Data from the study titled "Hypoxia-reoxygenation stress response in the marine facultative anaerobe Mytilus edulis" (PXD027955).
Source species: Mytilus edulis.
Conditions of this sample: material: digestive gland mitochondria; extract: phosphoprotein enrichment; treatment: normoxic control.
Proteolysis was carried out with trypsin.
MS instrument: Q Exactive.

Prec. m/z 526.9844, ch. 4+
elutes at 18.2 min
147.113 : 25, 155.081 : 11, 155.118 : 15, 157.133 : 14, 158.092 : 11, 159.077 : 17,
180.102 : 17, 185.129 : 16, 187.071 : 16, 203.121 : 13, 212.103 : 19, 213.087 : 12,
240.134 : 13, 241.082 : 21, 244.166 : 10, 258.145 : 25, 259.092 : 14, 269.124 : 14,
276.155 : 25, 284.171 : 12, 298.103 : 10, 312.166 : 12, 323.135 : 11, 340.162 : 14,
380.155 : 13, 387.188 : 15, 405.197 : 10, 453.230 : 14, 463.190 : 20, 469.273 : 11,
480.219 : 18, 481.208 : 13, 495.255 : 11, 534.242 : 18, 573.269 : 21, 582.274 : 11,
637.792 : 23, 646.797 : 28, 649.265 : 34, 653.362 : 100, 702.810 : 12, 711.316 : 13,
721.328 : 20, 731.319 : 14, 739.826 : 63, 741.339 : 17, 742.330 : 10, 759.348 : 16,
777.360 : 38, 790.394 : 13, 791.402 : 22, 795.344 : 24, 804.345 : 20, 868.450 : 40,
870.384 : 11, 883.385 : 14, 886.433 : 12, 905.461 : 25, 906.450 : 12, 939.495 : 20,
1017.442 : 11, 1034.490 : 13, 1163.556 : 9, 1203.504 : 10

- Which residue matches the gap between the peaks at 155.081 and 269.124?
  Between the peaks lies a gap of 114.043, matching asparagine (N), for which the residue mass is 114.043.

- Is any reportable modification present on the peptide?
  No modifications to list.

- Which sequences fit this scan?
  GPNAGTEGEEEEKKDEEEK
Reliability: almost certain, 99%
Also possible: none

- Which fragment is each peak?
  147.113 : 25 y(1), 155.081 : 11 b(2), 155.118 : 15 ?, 157.133 : 14 ?, 158.092 : 11 ?, 159.077 : 17 internal GT,
180.102 : 17 ?, 185.129 : 16 ?, 187.071 : 16 internal EG, 203.121 : 13 ?, 212.103 : 19 internal PN, 213.087 : 12 ?,
240.134 : 13 ?, 241.082 : 21 internal EE-18, 244.166 : 10 ?, 258.145 : 25 y(2)-18, 259.092 : 14 internal EE, 269.124 : 14 b(3),
276.155 : 25 y(2), 284.171 : 12 ?, 298.103 : 10 ?, 312.166 : 12 a(4), 323.135 : 11 b(4)-17, 340.162 : 14 b(4),
380.155 : 13 b(5)-17, 387.188 : 15 y(3)-18, 405.197 : 10 y(3), 453.230 : 14 y(7)^2+, 463.190 : 20 ?, 469.273 : 11 ?,
480.219 : 18 b(6)-18, 481.208 : 13 b(6)-17, 495.255 : 11 ?, 534.242 : 18 y(4), 573.269 : 21 y(9)-18^2+, 582.274 : 11 y(9)^2+,
637.792 : 23 y(10)-18^2+, 646.797 : 28 y(10)^2+, 649.265 : 34 y(5), 653.362 : 100 ?, 702.810 : 12 y(11)-17^2+, 711.316 : 13 y(11)^2+,
721.328 : 20 ?, 731.319 : 14 y(12)-17^2+, 739.826 : 63 y(12)^2+, 741.339 : 17 ?, 742.330 : 10 ?, 759.348 : 16 y(6)-18,
777.360 : 38 y(6), 790.394 : 13 ?, 791.402 : 22 ?, 795.344 : 24 y(13)-18^2+, 804.345 : 20 y(13)^2+, 868.450 : 40 ?,
870.384 : 11 ?, 883.385 : 14 y(15)^2+, 886.433 : 12 ?, 905.461 : 25 y(7), 906.450 : 12 ?, 939.495 : 20 ?,
1017.442 : 11 ?, 1034.490 : 13 y(8), 1163.556 : 9 ?, 1203.504 : 10 ?

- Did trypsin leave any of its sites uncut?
  The number of missed sites is 2: after K13 and K14.